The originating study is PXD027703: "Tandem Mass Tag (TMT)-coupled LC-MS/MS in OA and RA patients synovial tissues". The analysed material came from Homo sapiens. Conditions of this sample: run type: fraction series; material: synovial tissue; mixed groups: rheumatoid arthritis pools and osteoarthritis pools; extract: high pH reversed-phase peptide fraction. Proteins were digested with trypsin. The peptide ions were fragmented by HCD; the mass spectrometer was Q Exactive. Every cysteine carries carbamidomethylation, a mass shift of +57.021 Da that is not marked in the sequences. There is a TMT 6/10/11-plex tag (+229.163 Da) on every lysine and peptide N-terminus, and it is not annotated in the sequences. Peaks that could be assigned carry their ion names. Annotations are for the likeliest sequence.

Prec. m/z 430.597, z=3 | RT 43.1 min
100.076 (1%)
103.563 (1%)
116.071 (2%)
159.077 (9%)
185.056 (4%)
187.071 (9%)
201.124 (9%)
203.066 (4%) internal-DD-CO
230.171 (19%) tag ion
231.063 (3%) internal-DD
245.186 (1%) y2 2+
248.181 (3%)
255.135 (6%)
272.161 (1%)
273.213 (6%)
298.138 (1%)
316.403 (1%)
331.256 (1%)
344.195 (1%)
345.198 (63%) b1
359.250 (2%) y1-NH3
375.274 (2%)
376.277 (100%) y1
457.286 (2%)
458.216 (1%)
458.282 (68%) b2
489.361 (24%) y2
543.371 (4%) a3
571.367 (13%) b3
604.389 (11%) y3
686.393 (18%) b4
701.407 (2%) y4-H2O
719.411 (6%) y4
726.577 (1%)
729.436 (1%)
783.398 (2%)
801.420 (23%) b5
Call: DLIDDLK
Probability correct: 0.50
Alternatives: DLLDDLK (prob. 0.50)
Leucine and isoleucine cannot be told apart here.
Neutral mass: 1288.769 Da